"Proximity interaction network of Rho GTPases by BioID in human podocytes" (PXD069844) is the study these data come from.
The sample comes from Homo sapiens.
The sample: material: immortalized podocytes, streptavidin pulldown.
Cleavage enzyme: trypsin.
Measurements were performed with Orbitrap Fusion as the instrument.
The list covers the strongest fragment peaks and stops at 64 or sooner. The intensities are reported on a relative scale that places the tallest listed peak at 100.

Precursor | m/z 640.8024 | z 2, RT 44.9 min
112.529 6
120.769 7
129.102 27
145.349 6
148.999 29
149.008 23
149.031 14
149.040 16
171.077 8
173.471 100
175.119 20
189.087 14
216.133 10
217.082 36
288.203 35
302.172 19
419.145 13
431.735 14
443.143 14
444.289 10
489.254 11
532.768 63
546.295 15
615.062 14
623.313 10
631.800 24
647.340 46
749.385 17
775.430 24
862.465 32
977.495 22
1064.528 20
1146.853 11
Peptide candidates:
1. TDSDSKTEELR - near certain, 99%
PTMs: none | Elemental formula: C50H85N15O24 | Monoisotopic mass: 1279.5892 Da | Explained intensity: 53% | Cleavages seen: 8 of 10 | Protein's organism: Homo sapiens | Neutral mass: 1279.590 Da | Residues whose order the peaks leave open: T1-D2
Labelled peaks:
  175.119 y1+
  189.087 a2+
  217.082 b2+
  288.203 y2+
  419.145 b4+
  431.735 y7++
  489.254 y8++
  532.768 y9++
  546.295 y4+
  631.800 precursor-H2O++
  647.340 y5+
  775.430 y6+
  862.465 y7+
  977.495 y8+
  1064.528 y9+